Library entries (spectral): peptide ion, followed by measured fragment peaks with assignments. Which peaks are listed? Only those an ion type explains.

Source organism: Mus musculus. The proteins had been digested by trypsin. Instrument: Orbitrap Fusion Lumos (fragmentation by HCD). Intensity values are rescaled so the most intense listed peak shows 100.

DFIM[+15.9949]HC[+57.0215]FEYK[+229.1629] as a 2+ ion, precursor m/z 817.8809
#1 [120.0807,12] = imm F
#2 [230.1700,76] = tag ion
#3 [235.1076,85] = a2
#4 [261.1269,6] = internal-IM[+15.9949]
#5 [263.1026,72] = b2
#6 [285.1018,11] = internal-M[+15.9949]H
#7 [298.0968,24] = internal-HC[+57.0215]
#8 [358.1763,8] = b3-H2O
#9 [376.1868,29] = b3
#10 [376.2757,82] = y1
#11 [437.1489,9] = internal-C[+57.0215]FE
#12 [539.3391,85] = y2
#13 [556.7742,12] = y6++
#14 [574.2070,12] = internal-HC[+57.0215]FE
#15 [596.2825,8] = b5-CH4SO
#16 [650.3710,11] = y3-H2O
#17 [668.3813,55] = y3
#18 [756.3159,8] = b6-CH4SO
#19 [815.4495,100] = y4
#20 [957.4681,8] = y5-H2O
#21 [958.4632,9] = y5-H2O 13C
#22 [975.4797,77] = y5
#23 [1112.5369,26] = y6
#24 [1195.5734,15] = y7-CH4SO
Conf.: near certain

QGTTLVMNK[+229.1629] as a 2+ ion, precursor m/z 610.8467
#1 [141.0657,2] = internal-GT-H2O
#2 [159.0763,3] = internal-GT
#3 [168.0766,7] = b2-H2O
#4 [169.0605,4] = b2-NH3
#5 [186.0871,5] = b2
#6 [187.1438,4] = internal-TL-CO
#7 [215.1388,5] = internal-TL
#8 [230.1699,33] = tag ion
#9 [269.1243,9] = b3-H2O
#10 [270.1083,8] = b3-NH3
#11 [287.1348,4] = b3
#12 [370.1719,7] = b4-H2O
#13 [371.1559,9] = b4-NH3
#14 [376.2755,27] = y1
#15 [473.2920,5] = y2-NH3
#16 [483.2557,6] = b5-H2O
#17 [484.2403,2] = b5-NH3
#18 [490.3184,46] = y2
#19 [582.3247,3] = b6-H2O
#20 [601.8412,4] = p-H2O++
#21 [603.3472,2] = y3-H2O
#22 [604.3325,5] = y3-NH3
#23 [621.3586,100] = y3
#24 [703.4004,3] = y4-NH3
#25 [720.4268,75] = y4
#26 [833.5107,21] = y5
#27 [934.5573,13] = y6
#28 [1035.6053,5] = y7
#29 [1092.6279,2] = y8
Conf.: near certain

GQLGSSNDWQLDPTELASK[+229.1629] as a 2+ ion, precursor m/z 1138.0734
#1 [159.0917,5] = imm W
#2 [169.0608,4] = b2-NH3
#3 [171.1128,2] = internal-LG
#4 [186.0873,11] = b2
#5 [202.0823,2] = internal-SN
#6 [230.0773,2] = internal-ND
#7 [230.1703,15] = tag ion
#8 [274.1189,2] = internal-DW-CO
#9 [299.1716,3] = b3
#10 [302.1139,2] = internal-DW
#11 [310.1399,2] = internal-PTE-H2O
#12 [315.1454,4] = internal-WQ
#13 [317.1095,5] = internal-SND
#14 [328.1506,4] = internal-PTE
#15 [339.1666,3] = b4-NH3
#16 [376.2762,18] = y1
#17 [404.1416,3] = internal-SSND
#18 [416.1573,2] = internal-NDW
#19 [441.2346,3] = internal-PTEL
#20 [463.3084,30] = y2
#21 [534.3456,27] = y3
#22 [543.2565,2] = internal-DWQL
#23 [647.4294,21] = y4
#24 [742.3073,2] = b8-NH3
#25 [758.4620,3] = y5-H2O
#26 [776.4720,9] = y5
#27 [877.5196,6] = y6
#28 [928.3851,2] = b9-NH3
#29 [956.5618,7] = y7-H2O
#30 [974.5720,100] = y7
#31 [1071.5879,3] = y8-H2O
#32 [1089.5990,24] = y8
#33 [1202.6830,14] = y9
#34 [1313.7202,5] = y10-NH3
#35 [1314.7188,5] = y10-NH3 13C
#36 [1330.7416,5] = y10
#37 [1331.7439,6] = y10 13C
#38 [1516.8219,2] = y11
Conf.: near certain